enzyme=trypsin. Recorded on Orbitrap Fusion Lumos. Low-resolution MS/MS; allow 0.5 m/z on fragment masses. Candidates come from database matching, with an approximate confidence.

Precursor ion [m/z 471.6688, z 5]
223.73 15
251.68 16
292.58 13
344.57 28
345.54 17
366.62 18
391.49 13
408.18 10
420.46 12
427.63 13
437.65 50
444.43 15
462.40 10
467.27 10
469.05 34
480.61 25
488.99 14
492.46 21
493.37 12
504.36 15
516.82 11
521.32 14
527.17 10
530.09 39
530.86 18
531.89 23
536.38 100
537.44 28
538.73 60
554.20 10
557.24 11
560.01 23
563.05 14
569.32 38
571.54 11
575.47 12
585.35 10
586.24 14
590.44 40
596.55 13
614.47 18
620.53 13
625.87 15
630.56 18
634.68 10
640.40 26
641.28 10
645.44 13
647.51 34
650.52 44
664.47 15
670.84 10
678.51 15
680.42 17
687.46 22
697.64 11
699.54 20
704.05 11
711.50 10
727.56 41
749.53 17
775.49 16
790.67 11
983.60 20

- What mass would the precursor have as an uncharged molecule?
  Evaluating 5 × (m/z − 1.00728) gives 2353.308 Da.

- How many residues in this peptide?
  Residue count: 21.

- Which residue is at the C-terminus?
  Lysine (K).

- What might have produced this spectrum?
  HIDAPLKWNPAKPHVIGYAVK
Conf.: 0.99

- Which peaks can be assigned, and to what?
  y4 480.61 | y6 650.52 | y7 749.53 | y9 983.60 | y13++ 697.64 | y14++ 790.67 | b6 647.51 | b7 775.49 | b9++ 538.73 | b14+++ 536.38 | b15+++ 569.32 | y4-H2O 462.40 | y12++ or y17+++ 640.40

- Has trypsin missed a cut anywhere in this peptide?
  1 left uncut: after K7.

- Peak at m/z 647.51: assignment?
  The ion observed at m/z 647.51 is b6. It represents the first 6 residues (HIDAPL), charge 1+.